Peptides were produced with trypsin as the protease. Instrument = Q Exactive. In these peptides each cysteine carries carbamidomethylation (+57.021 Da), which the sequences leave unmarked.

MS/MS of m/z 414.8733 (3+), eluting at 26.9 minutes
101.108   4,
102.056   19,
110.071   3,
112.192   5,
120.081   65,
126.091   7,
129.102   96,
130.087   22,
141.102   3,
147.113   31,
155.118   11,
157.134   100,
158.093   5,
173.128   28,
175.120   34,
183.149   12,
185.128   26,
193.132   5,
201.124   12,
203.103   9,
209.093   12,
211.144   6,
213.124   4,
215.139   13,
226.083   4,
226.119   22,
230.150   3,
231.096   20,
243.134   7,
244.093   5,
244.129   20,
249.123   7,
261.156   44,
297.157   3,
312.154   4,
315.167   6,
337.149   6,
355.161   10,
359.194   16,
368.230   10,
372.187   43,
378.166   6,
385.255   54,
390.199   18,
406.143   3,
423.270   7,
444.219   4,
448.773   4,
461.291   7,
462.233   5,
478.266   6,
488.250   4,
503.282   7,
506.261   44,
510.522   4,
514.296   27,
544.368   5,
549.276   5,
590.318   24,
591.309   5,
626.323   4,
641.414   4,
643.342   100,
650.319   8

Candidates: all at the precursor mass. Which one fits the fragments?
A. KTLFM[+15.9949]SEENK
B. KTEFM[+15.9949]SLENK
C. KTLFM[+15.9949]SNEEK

B, peptide KTEFM[+15.9949]SLENK.

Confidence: 0.99
Fragment matches: y1 (147.113); y2 (261.156); y3 (390.199); y4 (503.282); y5 (590.318); b2 (230.150); b3 (359.194); b4 (506.261); y1-H2O (129.102); y1-NH3 (130.087); y2-NH3 (244.129); y3-H2O (372.187); b2-NH3 (213.124); b4-H2O (488.250); a1 (101.108); a4 (478.266); internal TEF (378.166); imm(E) (102.056); imm(F) (120.081)